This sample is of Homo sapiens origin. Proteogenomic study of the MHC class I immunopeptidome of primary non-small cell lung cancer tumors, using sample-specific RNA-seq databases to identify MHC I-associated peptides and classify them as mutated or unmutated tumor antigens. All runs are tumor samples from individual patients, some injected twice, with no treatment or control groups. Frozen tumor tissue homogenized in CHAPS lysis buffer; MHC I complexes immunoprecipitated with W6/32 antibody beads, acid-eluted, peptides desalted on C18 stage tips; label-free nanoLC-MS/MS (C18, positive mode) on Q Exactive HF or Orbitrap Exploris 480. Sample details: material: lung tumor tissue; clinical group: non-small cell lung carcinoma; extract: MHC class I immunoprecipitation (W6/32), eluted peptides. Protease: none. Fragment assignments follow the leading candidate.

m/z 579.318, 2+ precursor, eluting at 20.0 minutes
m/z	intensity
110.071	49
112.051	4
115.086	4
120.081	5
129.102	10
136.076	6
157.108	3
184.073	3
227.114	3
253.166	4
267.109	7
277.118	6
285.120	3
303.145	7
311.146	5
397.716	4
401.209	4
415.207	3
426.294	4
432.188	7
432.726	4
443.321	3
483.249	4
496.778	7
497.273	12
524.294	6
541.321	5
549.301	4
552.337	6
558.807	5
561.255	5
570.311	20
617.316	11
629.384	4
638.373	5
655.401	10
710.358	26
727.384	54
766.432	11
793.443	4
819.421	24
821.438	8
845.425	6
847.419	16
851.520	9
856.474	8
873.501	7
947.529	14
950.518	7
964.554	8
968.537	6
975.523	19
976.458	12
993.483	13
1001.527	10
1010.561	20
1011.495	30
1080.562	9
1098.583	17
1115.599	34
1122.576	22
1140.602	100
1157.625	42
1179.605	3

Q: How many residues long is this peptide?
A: Residue count: 9.

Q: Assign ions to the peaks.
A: y_2 +HF at 303.145, y_5 +RSA at 617.316, y_7 +LD at 845.425, y_8 +R at 1001.527, b_3 +RRL at 426.294, b_4 +D at 541.321, b_8^2+ at 496.778, b_4-17 at 524.294, b_8-17 at 975.523, prec-18^2+ at 570.311, prec at 1157.625, imm(H) at 110.071, imm(F) at 120.081

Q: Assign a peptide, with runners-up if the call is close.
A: RRLDRSAHF 0.99

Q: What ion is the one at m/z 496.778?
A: The peak at m/z 496.778 is the ion b_8^2+, which here means the first 8 residues (RRLDRSAH), charge 2+.

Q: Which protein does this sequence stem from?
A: UDP-N-acetylglucosamine--peptide N-acetylglucosaminyltransferase 110 kDa subunit (OGT, O15294), residues 69 to 77.

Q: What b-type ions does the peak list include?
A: b3, b4 and b8.

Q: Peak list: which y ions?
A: y2, y5, y7 and y8.